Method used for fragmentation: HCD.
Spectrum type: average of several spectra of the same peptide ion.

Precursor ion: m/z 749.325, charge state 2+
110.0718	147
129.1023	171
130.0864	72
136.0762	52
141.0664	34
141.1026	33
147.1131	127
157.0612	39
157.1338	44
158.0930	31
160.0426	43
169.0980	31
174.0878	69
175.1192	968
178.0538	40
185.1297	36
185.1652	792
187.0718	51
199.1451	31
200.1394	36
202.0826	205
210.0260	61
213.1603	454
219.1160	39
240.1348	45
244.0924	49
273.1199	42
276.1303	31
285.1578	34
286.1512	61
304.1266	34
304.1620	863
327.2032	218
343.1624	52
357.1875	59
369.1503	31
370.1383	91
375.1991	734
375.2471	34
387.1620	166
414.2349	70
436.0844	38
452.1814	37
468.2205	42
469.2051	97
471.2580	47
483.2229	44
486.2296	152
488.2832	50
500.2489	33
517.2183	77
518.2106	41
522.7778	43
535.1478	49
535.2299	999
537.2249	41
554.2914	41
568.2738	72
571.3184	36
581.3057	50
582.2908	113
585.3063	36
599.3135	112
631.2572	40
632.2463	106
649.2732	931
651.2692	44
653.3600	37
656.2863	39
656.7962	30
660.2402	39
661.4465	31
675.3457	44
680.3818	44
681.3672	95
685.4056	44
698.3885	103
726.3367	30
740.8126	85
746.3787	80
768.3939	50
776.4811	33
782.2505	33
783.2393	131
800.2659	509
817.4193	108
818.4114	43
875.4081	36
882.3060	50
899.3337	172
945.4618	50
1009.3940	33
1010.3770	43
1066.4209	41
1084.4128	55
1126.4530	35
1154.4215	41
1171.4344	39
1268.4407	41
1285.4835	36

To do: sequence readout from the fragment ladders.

The precursor m/z of 749.325 at charge 2+ translates to a neutral mass of 1496.635 Da.

From the C-terminus, the y series, with water plus one proton (19.018) as its origin:
y1 175.1192: +156.1014 = R
y2 304.1620: +129.0428 = E
y3 375.1991: +71.0371 = A
y? 535.2299: +160.0308 = a gap that may be C + G (this step gives no order)
y? 649.2732: +114.0433 = N
y? 800.2659: +150.9927 = C(+47.98)
y? 899.3337: +99.0678 = V
y? 1084.4128: +185.0791 = a gap that may be A + N, or G + Q (this step gives no order)
y? 1285.4835: +201.0707 = a gap that may be N + S (this step gives no order)
End of the y ladder to MH+: 212.16 = a gap that may be L/I + V (this step gives no order)

b series from the N-terminal end, starting value H+ (1.007):
b2 213.1603: +212.1530 = a gap that may be L/I + V (this step gives no order)
b3 327.2032: +114.0429 = N
b4 414.2349: +87.0317 = S
b5 471.2580: +57.0231 = G
b6 599.3135: +128.0555 = Q
b7 698.3885: +99.0750 = V

Sequence with mass gaps: <212.1530>NSGQVC(+47.98)N<160.0308>AER.

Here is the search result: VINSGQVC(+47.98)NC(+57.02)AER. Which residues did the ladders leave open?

212.1530 Da is VI, whose residues add up to 212.152.
160.0308 Da is C(+57.02), whose residues add up to 160.031.
Its calculated mass is 1496.635 Da, and the precursor gives 1496.635.

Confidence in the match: 0.99
Fragment annotation: y1-NH3 158.0930 | int NS-CO 174.0878 | y1 175.1192 | a2 185.1652 | int NS 202.0826 | b2 213.1603 | int SGQ 273.1199 | int GQV 285.1578 | y2-H2O 286.1512 | y2 304.1620 | b3 327.2032 | y3-H2O 357.1875 | y3 375.1991 | int NSGQ 387.1620 | b4 414.2349 | b5 471.2580 | y4-H2O 517.2183 | y4 535.2299 | a6 571.3184 | b6-H2O 581.3057 | b6-NH3 582.2908 | b6 599.3135 | y5-H2O 631.2572 | y5-NH3 632.2463 | y5 649.2732 | b7 698.3885 | precursor-NH3++ 740.8126 | y6-H2O 782.2505 | y6-NH3 783.2393 | y6 800.2659 | y7-NH3 882.3060 | y7 899.3337 | y8-NH3 1010.3770 | y9 1084.4128 | y10-NH3 1154.4215 | y11 1285.4835